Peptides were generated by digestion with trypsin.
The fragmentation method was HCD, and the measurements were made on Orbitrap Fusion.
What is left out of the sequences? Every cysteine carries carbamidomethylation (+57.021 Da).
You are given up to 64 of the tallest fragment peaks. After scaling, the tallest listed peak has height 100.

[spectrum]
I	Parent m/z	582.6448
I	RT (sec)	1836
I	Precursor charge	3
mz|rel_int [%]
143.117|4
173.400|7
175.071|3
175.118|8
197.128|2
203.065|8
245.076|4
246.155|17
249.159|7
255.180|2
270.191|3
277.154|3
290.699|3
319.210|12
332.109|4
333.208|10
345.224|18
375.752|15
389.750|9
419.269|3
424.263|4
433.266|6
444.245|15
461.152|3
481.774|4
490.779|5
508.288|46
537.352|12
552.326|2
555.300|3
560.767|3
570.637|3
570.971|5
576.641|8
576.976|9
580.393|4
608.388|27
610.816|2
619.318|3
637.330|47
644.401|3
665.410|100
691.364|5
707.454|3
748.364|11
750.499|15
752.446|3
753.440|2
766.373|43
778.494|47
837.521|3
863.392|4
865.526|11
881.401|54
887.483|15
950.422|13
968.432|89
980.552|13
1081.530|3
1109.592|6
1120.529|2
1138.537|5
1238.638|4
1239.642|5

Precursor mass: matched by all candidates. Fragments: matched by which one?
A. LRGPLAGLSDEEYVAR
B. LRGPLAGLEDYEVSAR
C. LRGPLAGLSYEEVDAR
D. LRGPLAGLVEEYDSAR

A.

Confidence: near certain
Peak annotations: 175.12 (y1 +R), 246.16 (y2 +A), 345.22 (y3 +V), 508.29 (y4 +Y), 637.33 (y5 +E), 766.37 (y6 +E), 881.40 (y7 +D), 968.43 (y8 +S), 1138.54 (y10 +GL), 270.19 (b2 +LR), 424.26 (b4 +GP), 537.35 (b5 +L), 608.39 (b6 +A), 665.41 (b7 +G), 333.21 (b7^2+), 778.49 (b8 +L), 389.75 (b8^2+), 865.53 (b9 +S), 433.27 (b9^2+), 980.55 (b10 +D), 490.78 (b10^2+), 1109.59 (b11 +E), 555.30 (b11^2+), 1238.64 (b12 +E), 619.32 (y5-H2O), 748.36 (y6-H2O), 863.39 (y7-H2O), 950.42 (y8-H2O), 1120.53 (y10-H2O), 560.77 (y10-H2O^2+), 481.77 (b10-H2O^2+), 610.82 (b12-H2O^2+), 580.39 (a6), 750.50 (a8), 576.64 (parent-H2O^3+), 175.07 (int(SD-CO)), 203.07 (int(SD)), 245.08 (int(DE)), 332.11 (int(SDE)), 461.15 (int(SDEE)), 576.98 (parent-H2O^3+ isotope), 1239.64 (b12 isotope)